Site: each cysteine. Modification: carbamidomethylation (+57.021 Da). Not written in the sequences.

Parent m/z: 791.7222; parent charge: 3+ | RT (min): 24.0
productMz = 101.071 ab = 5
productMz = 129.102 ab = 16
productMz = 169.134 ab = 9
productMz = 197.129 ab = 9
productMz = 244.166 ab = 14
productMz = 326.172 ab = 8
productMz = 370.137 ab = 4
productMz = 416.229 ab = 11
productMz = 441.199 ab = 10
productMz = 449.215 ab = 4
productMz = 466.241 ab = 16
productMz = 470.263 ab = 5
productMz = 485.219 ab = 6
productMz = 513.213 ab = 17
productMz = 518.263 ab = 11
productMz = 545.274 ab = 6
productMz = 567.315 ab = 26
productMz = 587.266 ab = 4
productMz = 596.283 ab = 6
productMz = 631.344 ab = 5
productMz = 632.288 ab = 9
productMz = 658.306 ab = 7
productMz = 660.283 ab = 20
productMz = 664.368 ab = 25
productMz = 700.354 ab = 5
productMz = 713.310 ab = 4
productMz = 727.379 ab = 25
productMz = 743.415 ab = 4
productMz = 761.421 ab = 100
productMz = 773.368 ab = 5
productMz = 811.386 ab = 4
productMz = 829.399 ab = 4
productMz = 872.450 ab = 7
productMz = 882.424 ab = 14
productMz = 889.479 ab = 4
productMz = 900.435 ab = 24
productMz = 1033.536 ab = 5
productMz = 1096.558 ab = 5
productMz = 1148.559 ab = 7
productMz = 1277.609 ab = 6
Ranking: {"ELKEEAEAPVEDGSQPPPPEPK": "firm"}
Error: +2.7 ppm
Explained intensity: 69%
Neutral mass: 2372.145 Da
Peak labels: 101.071: imm. Q; 129.102: y1-H2O; 169.134: internal PV-CO; 197.129: internal PV; 244.166: y2; 326.172: internal PVE; 441.199: internal PVED; 470.263: y4; 518.263: internal PPPPE; 567.315: y5; 664.368: y6; 700.354: b6; 743.415: y7-H2O; 761.421: y7; 811.386: b7-H2O; 829.399: b7; 872.450: y8-NH3; 882.424: b8-H2O; 889.479: y8; 900.435: b8; 1033.536: y10; 1096.558: b10; 1148.559: y11; 1277.609: y12

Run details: The sample was obtained from Homo sapiens. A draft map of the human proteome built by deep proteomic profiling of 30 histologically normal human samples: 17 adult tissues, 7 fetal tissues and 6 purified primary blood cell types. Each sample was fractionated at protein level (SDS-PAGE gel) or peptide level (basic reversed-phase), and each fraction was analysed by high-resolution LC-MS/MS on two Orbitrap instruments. Sample conditions: clinical group: histologically normal; time: adult; material: B cells; extract: basic reversed-phase peptide fractionation; method: basic reversed-phase fractionation, LTQ Orbitrap Velos; fraction: 01. Ions fragmented via HCD.